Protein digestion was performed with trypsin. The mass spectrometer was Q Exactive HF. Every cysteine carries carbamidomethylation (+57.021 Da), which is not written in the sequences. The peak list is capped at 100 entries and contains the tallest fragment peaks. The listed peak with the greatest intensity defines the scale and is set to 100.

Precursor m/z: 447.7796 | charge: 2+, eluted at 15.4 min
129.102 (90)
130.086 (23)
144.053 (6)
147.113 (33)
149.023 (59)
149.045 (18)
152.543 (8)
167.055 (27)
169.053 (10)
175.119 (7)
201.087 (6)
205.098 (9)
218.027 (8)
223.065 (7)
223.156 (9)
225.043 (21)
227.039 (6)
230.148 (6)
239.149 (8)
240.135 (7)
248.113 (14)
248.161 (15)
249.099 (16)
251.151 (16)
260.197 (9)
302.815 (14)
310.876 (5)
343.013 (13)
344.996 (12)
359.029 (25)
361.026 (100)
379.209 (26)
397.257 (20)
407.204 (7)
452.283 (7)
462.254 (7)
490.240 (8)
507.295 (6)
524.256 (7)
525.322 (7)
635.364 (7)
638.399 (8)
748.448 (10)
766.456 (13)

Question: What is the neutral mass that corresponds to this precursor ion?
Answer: With 1.00728 as the proton mass, (m/z − 1.00728) × 2 = 893.545 Da.

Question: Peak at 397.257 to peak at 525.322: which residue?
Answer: gap=128.065; residue=glutamine (Q); residue mass=128.059

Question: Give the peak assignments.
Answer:
mz,ion
147.113,y1 +K
260.197,y2 +L
397.257,y3 +H
525.322,y4 +Q
638.399,y5 +I
766.456,y6 +Q
635.364,b5
748.448,b6 +L
129.102,y1-H2O
130.086,y1-NH3
239.149,b2-H2O
240.135,b2-NH3

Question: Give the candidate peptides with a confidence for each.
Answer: {"KQIQHLK": "near certain"}

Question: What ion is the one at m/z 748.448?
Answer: mz=748.448; ion=b6; description=the first 6 residues (KQIQHL), charge 1+

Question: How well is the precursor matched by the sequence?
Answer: Using the theoretical m/z of 447.7796, one obtains an error of 0.0 ppm.

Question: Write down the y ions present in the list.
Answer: y1, y2, y3, y4, y5 and y6.

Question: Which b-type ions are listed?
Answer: b5 and b6.